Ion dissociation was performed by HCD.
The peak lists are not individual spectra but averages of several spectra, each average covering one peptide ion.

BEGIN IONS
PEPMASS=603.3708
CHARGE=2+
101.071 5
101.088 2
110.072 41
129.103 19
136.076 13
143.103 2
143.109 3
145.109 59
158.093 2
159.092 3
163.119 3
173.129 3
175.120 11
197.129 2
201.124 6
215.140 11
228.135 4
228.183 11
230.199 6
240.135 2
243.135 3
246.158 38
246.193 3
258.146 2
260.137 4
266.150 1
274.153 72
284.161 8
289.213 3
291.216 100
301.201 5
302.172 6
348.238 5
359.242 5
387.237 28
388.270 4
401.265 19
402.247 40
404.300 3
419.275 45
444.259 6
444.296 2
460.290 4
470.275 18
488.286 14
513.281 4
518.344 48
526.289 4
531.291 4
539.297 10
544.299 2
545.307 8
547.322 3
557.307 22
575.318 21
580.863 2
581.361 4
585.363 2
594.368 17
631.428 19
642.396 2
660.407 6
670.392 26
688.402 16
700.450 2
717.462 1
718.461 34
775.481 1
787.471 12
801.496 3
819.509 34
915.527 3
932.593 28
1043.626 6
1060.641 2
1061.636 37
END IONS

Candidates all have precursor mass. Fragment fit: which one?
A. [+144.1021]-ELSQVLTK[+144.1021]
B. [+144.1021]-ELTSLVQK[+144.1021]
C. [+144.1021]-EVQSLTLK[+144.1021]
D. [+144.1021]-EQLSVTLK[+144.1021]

Answer: B
b and y ion matches: 6 for A, 14 for B, 5 for C and 5 for D.

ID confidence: 0.99
Fragment ions:
* 101.07 = Q immonium
* 145.11 = cleaved tag
* 173.13 = SL-28 internal
* 197.13 = LT-18 internal
* 201.12 = SL internal
* 215.14 = LT internal
* 228.14 = VQ internal
* 246.16 = a1
* 274.15 = b1
* 284.16 = LTS-18 internal
* 291.22 = y1
* 302.17 = LTS internal
* 359.24 = a2
* 387.24 = b2
* 401.27 = y2-18
* 402.25 = y2-17
* 419.28 = y2
* 460.29 = a3
* 470.28 = b3-18
* 488.29 = b3
* 518.34 = y3
* 547.32 = a4
* 557.31 = b4-18
* 575.32 = b4
* 594.37 = parent-18^2
* 631.43 = y4
* 660.41 = a5
* 670.39 = b5-18
* 688.40 = b5
* 700.45 = y5-18
* 718.46 = y5
* 787.47 = b6
* 801.50 = y6-18
* 819.51 = y6
* 915.53 = b7
* 932.59 = y7